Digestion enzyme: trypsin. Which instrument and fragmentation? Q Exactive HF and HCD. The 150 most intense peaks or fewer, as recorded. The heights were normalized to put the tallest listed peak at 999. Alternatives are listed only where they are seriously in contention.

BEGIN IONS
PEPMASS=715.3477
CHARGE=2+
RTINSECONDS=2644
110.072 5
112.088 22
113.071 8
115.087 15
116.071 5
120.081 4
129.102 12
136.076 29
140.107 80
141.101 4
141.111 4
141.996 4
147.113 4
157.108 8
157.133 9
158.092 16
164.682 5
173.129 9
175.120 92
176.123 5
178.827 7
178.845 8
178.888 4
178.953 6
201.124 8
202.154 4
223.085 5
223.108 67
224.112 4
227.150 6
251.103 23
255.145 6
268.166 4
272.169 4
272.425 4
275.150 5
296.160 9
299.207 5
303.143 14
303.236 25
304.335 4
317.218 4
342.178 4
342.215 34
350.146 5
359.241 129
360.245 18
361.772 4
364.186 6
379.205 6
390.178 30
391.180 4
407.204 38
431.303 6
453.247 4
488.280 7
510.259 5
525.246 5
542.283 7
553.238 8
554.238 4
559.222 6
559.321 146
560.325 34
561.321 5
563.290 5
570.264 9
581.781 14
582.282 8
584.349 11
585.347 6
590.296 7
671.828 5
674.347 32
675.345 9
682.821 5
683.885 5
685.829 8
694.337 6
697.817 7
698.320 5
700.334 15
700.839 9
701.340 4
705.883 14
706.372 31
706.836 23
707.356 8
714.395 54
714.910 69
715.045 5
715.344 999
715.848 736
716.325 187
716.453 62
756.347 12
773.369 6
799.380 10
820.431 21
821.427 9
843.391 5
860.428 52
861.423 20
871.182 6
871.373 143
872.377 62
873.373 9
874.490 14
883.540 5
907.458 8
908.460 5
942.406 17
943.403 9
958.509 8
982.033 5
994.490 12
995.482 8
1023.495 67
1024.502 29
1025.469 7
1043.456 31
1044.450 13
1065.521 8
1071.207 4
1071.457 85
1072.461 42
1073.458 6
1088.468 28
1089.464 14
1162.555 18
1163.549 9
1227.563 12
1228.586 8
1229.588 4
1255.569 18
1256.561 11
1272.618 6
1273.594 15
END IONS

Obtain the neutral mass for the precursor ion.
The neutral mass is 1428.681 Da, from (m/z − 1.00728) × 2.

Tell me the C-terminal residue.
Arginine [R].

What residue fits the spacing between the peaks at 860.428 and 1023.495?
Difference 163.067, in line with tyrosine (Y) (residue mass 163.063).

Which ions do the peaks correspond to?
175.120 = y1 +R, 359.241 = y2 +K[+56.0262], 488.280 = y3 +E, 559.321 = y4 +A, 674.347 = y5 +D, 860.428 = y6 +W, 1023.495 = y7 +Y, 590.296 = y8 2+ +R, 671.828 = y9 2+ +Y, 251.103 = b2 +SY, 407.204 = b3 +R, 570.264 = b4 +Y, 756.347 = b5 +W, 871.373 = b6 +D, 942.406 = b7 +A, 1071.457 = b8 +E, 1255.569 = b9 +K[+56.0262], 157.108 = y1-H2O, 158.092 = y1-NH3, 342.215 = y2-NH3, 542.283 = y4-NH3, 843.391 = y6-NH3, 1162.555 = y8-NH3, 581.781 = y8-NH3 2+, 390.178 = b3-NH3, 553.238 = b4-NH3, 223.108 = a2, 379.205 = a3, 1043.456 = a8, 706.836 = precursor-NH3 2+, 715.344 = precursor 2+, 112.088 = imm. R-NH3, 136.076 = imm. Y, 176.123 = y1 13C, 224.112 = a2 13C, 360.245 = y2 13C, 391.180 = b3-NH3 13C, 554.238 = b4-NH3 13C, 560.325 = y4 13C, 582.282 = y8-NH3 2+ 13C, 675.345 = y5 13C, 715.848 = precursor 2+ 13C, 872.377 = b6 13C, 873.373 = b6 13C2, 943.403 = b7 13C, 1024.502 = y7 13C, 1044.450 = a8 13C, 1072.461 = b8 13C, 1073.458 = b8 13C2, 1163.549 = y8-NH3 13C

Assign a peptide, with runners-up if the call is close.
SYRYWDAEK[+56.0262]R
Confidence: 90%